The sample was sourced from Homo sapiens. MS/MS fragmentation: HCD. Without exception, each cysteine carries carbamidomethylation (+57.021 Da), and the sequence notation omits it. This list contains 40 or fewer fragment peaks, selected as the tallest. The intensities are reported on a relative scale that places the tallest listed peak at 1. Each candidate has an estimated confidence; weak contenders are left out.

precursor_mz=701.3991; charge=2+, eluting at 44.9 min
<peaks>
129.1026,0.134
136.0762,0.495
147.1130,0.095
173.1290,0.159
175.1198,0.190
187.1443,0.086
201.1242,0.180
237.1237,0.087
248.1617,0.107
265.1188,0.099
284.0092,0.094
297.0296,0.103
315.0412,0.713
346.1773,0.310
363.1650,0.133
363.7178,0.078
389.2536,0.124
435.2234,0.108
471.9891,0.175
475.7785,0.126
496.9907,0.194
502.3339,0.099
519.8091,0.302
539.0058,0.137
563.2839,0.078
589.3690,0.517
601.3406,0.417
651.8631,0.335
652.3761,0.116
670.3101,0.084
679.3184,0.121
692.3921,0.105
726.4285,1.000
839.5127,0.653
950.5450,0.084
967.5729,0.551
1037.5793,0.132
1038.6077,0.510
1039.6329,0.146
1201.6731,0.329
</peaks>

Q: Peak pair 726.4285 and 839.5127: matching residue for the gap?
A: Subtraction gives 113.0842, which matches the residue mass of leucine or isoleucine (L/I) (113.0841).

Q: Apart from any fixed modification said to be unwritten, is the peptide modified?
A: Nope.

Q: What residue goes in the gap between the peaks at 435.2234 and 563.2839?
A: Subtraction gives 128.0605, which matches the residue mass of glutamine (Q) (128.0586).

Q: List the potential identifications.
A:
- VTYAQLHSLTLR, probability 99%

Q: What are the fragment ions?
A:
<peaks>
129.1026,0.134 [unknown]
136.0762,0.495 [immonium Y]
147.1130,0.095 [unknown]
173.1290,0.159 [a2]
175.1198,0.190 [y1]
187.1443,0.086 [unknown]
201.1242,0.180 [b2]
237.1237,0.087 [int TY-CO]
248.1617,0.107 [unknown]
265.1188,0.099 [int TY]
284.0092,0.094 [unknown]
297.0296,0.103 [unknown]
315.0412,0.713 [unknown]
346.1773,0.310 [b3-H2O]
363.1650,0.133 [int YAQ]
363.7178,0.078 [y6^2]
389.2536,0.124 [y3]
435.2234,0.108 [b4]
471.9891,0.175 [unknown]
475.7785,0.126 [y8-NH3^2]
496.9907,0.194 [unknown]
502.3339,0.099 [y4]
519.8091,0.302 [y9^2]
539.0058,0.137 [unknown]
563.2839,0.078 [b5]
589.3690,0.517 [y5]
601.3406,0.417 [y10^2]
651.8631,0.335 [y11^2]
652.3761,0.116 [unknown]
670.3101,0.084 [unknown]
679.3184,0.121 [unknown]
692.3921,0.105 [precursor-H2O^2]
726.4285,1.000 [y6]
839.5127,0.653 [y7]
950.5450,0.084 [y8-NH3]
967.5729,0.551 [y8]
1037.5793,0.132 [unknown]
1038.6077,0.510 [y9]
1039.6329,0.146 [unknown]
1201.6731,0.329 [y10]
</peaks>

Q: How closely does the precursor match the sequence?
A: Since the calculated m/z is 701.3961, the error works out to +4.3 ppm.

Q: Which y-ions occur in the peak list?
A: y1, y3, y4, y5, y6, y7, y8, y9, y10 and y11.

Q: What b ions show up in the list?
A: b2, b4 and b5.

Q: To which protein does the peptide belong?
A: Leukocyte immunoglobulin-like receptor subfamily B member 1 (LILRB1, Q8NHL6), residues 612 to 623 (shared; other genes: 3).